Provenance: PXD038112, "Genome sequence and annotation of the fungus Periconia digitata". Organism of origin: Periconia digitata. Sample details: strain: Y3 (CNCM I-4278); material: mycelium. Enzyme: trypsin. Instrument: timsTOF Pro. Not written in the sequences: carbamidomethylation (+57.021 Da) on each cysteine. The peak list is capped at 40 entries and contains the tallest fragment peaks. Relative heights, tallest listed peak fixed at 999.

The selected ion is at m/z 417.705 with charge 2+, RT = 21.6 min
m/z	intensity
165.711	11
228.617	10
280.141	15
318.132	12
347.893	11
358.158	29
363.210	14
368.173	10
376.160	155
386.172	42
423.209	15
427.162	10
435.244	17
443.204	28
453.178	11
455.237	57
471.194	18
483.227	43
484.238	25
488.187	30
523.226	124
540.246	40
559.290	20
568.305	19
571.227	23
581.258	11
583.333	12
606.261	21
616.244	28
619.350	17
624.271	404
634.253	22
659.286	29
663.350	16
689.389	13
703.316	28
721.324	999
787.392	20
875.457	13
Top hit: IPTFHGY [98%]
Explained intensity: 73%; Bond coverage: 4 of 6; Specificity: one end was not made by the enzyme; Order not fixed by the main ion series: H5-Y7
Annotated peaks:
mz,ion
376.160,y3
443.204,internal TFHG
523.226,y4
606.261,y5-H2O
624.271,y5
703.316,y6-H2O
721.324,y6